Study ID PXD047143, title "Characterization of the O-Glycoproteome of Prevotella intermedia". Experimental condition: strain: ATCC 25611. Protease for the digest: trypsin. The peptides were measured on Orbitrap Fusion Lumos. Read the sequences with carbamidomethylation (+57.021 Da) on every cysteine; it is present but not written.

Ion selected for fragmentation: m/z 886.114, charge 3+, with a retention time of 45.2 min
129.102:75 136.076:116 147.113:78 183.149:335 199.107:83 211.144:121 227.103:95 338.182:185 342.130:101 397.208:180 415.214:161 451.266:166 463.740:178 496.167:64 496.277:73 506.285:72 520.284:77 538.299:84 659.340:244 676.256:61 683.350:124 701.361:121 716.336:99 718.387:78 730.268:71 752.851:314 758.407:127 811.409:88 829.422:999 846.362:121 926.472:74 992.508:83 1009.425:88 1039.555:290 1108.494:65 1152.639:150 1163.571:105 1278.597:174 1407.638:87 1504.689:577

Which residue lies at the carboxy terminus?
Residue: lysine (K).

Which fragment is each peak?
  147.113 y(1)
  397.208 y(3)
  199.107 y(3)^2
  496.277 y(4)
  659.340 y(5)
  758.407 y(6)
  992.508 y(8)
  1163.571 y(10)
  1278.597 y(11)
  1407.638 y(12)
  1504.689 y(13)
  752.851 y(13)^2
  338.182 b(3)
  451.266 b(4)
  538.299 b(5)
  701.361 b(6)
  829.422 b(7)
  415.214 b(7)^2
  926.472 b(8)
  463.740 b(8)^2
  1039.555 b(9)
  520.284 b(9)^2
  1152.639 b(10)
  129.102 y(1)-H2O
  683.350 b(6)-H2O
  811.409 b(7)-H2O
  183.149 internal PI-CO
  211.144 internal PI
  227.103 internal PE
  342.130 internal PED
  676.256 internal PEDGNY
  136.076 immonium Y

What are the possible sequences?
LSHISYQPIIPEDGNYAVYVSYK (very strong, 99%)

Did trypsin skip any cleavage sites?
Missed cleavages: none.

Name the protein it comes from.
Xanthan lyase (CTM58_03835, A0A2M8TTQ0), residues 184 to 206 (not unique: other genes encoding it, 11).

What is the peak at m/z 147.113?
m/z 147.113 is assigned as y(1), that is, the last residue (K), charge 1+.